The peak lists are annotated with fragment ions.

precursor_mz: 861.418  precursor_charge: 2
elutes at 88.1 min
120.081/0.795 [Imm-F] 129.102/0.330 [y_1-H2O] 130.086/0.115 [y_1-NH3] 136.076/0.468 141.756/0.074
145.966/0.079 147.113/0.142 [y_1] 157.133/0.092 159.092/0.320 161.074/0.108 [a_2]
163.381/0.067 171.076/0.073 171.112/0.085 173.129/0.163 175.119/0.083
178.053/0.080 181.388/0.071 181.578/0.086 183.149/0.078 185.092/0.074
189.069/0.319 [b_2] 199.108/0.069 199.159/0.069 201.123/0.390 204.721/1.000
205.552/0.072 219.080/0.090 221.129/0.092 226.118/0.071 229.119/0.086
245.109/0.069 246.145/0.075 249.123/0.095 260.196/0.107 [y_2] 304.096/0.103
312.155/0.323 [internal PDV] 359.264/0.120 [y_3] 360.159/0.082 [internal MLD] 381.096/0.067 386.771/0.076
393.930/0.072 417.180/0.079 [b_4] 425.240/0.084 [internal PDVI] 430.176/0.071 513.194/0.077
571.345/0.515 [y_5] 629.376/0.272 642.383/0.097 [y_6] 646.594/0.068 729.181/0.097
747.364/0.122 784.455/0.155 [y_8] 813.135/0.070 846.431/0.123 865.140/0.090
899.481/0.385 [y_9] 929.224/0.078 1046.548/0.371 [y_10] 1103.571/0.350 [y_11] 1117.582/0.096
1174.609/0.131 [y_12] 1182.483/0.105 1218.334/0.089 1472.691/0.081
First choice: GMLDMAGFDAAAPDVIK
P(correct): 0.99
Calculated mass: 1720.8164 Da
Matched intensity: 44%
Cleavages seen: 12 of 16
Order taken from the database: G1-M2, L3-D4, P13-D14

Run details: Digest: trypsin. Instrument = Q Exactive.